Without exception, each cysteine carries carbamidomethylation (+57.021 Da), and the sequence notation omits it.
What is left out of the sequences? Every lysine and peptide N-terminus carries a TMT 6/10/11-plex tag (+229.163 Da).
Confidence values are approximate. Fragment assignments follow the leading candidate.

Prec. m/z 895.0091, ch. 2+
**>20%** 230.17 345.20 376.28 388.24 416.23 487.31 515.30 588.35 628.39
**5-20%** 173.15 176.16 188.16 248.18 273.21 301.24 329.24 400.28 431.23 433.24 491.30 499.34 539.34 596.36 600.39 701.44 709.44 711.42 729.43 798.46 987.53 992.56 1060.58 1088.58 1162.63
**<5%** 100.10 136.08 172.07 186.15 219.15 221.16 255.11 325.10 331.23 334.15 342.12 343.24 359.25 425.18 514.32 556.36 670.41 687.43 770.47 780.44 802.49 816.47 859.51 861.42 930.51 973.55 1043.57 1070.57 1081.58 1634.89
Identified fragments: y1+ = 376.28, y2+ = 491.30, y3+ = 588.35, y4+ = 701.44, y5+ = 802.49, y6+ = 859.51, y7+ = 973.55, y8+ = 1060.58, b1+ = 345.20, b2+ = 416.23, b3+ = 515.30, b4+ = 628.39, b5+ = 729.43, b6+ = 816.47, b7+ = 930.51, b8+ = 987.53, b9+ = 1088.58, y1-NH3+ = 359.25, y8-NH3+ = 1043.57, b5-H2O+ = 711.42, b6-H2O+ = 798.46, b9-H2O+ = 1070.57, a2+ = 388.24, a3+ = 487.31, a4+ = 600.39, internal NG = 172.07, whole tag = 230.17
Proposed peptide: DAVITSNGTLPDK, probability 0.99
PTMs: only the fixed ones
Monoisotopic mass: 1788.0035 Da
Cleavages seen: 12 of 12
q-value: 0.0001
Residues whose order the peaks leave open: none

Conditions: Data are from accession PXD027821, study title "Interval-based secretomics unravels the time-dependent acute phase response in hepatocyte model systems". This one is from Homo sapiens. Sample conditions: material: secretome (cell culture supernatant). Cleaved with trypsin. Acquired on Q Exactive.